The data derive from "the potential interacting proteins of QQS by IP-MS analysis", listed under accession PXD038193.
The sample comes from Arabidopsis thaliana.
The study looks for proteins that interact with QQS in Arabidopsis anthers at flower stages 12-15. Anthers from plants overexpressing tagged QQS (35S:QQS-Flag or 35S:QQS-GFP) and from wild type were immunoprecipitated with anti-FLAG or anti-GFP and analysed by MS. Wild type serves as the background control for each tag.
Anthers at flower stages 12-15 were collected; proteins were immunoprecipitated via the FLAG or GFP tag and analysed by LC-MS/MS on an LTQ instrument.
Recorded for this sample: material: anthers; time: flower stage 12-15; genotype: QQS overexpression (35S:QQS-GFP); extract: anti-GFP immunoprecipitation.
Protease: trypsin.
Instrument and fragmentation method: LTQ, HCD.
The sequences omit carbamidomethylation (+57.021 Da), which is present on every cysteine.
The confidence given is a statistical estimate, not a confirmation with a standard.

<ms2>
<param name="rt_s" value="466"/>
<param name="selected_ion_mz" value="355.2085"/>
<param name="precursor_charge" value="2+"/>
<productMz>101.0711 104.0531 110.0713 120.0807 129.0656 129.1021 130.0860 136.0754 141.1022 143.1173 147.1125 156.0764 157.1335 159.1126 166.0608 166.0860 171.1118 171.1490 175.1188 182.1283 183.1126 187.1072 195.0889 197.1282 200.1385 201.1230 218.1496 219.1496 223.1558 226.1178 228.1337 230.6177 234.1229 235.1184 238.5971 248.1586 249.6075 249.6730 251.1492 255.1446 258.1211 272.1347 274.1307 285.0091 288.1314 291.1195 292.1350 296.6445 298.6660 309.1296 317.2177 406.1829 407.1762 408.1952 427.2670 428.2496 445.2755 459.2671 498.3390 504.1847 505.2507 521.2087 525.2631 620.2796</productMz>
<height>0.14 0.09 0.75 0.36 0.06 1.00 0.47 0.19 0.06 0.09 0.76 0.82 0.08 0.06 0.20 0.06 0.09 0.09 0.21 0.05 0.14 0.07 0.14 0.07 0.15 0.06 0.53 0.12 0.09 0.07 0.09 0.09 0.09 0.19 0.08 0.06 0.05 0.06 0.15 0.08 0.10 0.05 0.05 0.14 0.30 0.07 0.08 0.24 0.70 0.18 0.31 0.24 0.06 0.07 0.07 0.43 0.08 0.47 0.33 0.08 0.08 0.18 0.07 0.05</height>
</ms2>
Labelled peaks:
* 175.1188 = y1 +R
* 459.2671 = y5
* 298.6660 = y6++ +H
* 251.1492 = b2 +LH
* 272.1347 = y3-NH3
* 223.1558 = a2
* 110.0713 = Imm-H
Candidate peptides:
- LHIGGGR	medium, 80%
Observed mass: 708.402 Da